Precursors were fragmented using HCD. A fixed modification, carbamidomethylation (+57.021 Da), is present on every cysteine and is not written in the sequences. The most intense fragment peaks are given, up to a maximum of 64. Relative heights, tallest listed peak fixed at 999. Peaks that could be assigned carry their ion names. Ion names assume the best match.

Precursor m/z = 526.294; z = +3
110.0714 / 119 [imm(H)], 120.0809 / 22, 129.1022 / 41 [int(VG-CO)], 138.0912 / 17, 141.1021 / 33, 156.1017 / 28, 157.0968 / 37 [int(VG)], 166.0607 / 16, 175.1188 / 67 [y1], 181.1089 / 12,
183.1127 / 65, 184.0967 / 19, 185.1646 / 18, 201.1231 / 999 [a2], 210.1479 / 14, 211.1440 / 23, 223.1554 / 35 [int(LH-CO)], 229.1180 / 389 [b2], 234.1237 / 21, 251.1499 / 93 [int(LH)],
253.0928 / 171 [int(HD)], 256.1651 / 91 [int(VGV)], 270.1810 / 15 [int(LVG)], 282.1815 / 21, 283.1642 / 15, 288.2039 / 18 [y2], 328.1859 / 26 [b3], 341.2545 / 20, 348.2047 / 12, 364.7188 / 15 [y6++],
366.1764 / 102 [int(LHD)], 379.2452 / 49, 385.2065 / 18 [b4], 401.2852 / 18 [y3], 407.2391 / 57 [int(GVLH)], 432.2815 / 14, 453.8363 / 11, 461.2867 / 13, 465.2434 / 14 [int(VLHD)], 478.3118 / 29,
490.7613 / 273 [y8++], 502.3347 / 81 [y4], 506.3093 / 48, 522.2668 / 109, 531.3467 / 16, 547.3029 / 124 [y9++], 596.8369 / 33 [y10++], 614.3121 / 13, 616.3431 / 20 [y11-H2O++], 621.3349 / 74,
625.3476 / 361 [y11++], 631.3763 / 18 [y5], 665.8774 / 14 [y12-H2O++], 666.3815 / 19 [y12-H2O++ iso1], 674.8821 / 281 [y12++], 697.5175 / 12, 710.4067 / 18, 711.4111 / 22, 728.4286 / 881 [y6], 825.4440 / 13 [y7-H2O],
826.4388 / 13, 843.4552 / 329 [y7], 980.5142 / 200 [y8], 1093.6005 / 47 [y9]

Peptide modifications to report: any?
None to report.

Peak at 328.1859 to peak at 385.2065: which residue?
They sit 57.0206 apart, and that matches glycine (G) (residue mass 57.0215).

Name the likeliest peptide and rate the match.
DLVGVLHDPETLLR 0.99

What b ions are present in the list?
b2, b3 and b4.

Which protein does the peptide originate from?
Porphobilinogen deaminase (HMBS, P08397), residues 233 to 246.